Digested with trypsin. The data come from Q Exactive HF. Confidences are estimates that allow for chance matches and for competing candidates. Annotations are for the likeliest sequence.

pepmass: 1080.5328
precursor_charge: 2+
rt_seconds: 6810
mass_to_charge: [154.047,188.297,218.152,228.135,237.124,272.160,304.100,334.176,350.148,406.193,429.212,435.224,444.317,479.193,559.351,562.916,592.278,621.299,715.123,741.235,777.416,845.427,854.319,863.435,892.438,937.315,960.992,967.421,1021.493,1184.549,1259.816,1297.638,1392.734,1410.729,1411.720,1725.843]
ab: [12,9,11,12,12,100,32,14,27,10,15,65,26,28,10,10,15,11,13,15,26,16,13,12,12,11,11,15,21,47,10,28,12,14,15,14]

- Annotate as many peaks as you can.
  218.152: y2 +AK, 444.317: y4 +LI, 559.351: y5 +D, 777.416: y7 +SM, 892.438: y8 +D, 1021.493: y9 +E, 1184.549: y10 +Y, 1297.638: y11 +I, 1410.729: y12 +L, 1725.843: y14 +WE, 272.160: b2 +TK[Acetyl], 435.224: b3 +Y, 621.299: b4 +W, 863.435: b6 +EL, 1392.734: y12-18, 845.427: b6-18, 334.176: int. K[Acetyl]Y, 350.148: int. YW, 429.212: int. WEL, 479.193: int. YWE, 592.278: int. YWEL, 1411.720: y12 iso1

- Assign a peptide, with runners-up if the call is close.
  TK[Acetyl]YWELIYEDSMDLIAK
Probability correct: 98%

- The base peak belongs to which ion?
  The peak at m/z 272.160 is b2: the first 2 residues (TK), charge 1+.

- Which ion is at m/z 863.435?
  m/z 863.435 is identified as b6, representing the first 6 residues (TKYWEL), charge 1+.

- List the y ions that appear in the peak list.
  y2, y4, y5, y7, y8, y9, y10, y11, y12 and y14.

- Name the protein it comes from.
  Citrate synthase, mitochondrial (CS, O75390), residues 192 to 208.